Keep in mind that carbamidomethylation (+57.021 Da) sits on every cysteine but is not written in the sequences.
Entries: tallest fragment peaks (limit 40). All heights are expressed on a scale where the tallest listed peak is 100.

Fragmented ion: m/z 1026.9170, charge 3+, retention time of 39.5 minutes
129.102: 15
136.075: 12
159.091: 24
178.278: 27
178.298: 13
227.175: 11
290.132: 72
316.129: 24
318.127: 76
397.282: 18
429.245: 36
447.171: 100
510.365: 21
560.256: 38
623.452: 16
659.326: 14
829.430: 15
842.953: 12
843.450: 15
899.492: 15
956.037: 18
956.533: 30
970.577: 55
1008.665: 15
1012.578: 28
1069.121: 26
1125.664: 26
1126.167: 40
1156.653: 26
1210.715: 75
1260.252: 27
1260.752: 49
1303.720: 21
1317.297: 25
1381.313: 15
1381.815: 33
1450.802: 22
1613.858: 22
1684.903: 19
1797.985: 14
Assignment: MWELVGLLLLILAYFFWPKSKTPNAK
Confidence: 0.99
PTMs: none; Molecular formula: C153H232N32O33S; Mass error: +3.6 ppm; Share of listed intensity explained: 90%; Bond coverage: 16 of 25; Source protein: Steroid 17-alpha-hydroxylase/17,20 lyase (Cyp17a1, P27786); Position in protein: 1-26; Measured neutral mass: 3077.729 Da
Explained peaks: y1-H2O (129.102) | Imm-Y (136.075) | Imm-W (159.091) | internal-LL (227.175) | a2 (290.132) | internal-WE (316.129) | b2 (318.127) | internal-GLLL (397.282) | y4 (429.245) | b3 (447.171) | b4 (560.256) | b5 (659.326) | b7 (829.430) | y14++ (842.953) | y14++ 13C (843.450) | y15++ (899.492) | y16++ (956.037) | y16++ 13C (956.533) | y9 (970.577) | y17++ (1012.578) | y18++ (1069.121) | y19++ (1125.664) | y19++ 13C (1126.167) | y10 (1156.653) | y21++ (1210.715) | y22++ (1260.252) | y22++ 13C (1260.752) | y11 (1303.720) | y24++ (1381.313) | y24++ 13C (1381.815) | y12 (1450.802) | y13 (1613.858) | y14 (1684.903) | y15 (1797.985)

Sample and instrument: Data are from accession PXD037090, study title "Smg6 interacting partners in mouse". The sample was obtained from Mus musculus. Sample conditions: material: chromatoid body from testis; genotype: Smg6 germ-cell conditional knockout (Ngn3-Cre); extract: DDX4 immunoprecipitation (chromatoid body isolation). Protein digestion was performed with trypsin. The instrument was LTQ Orbitrap Elite, and the fragmentation method was HCD.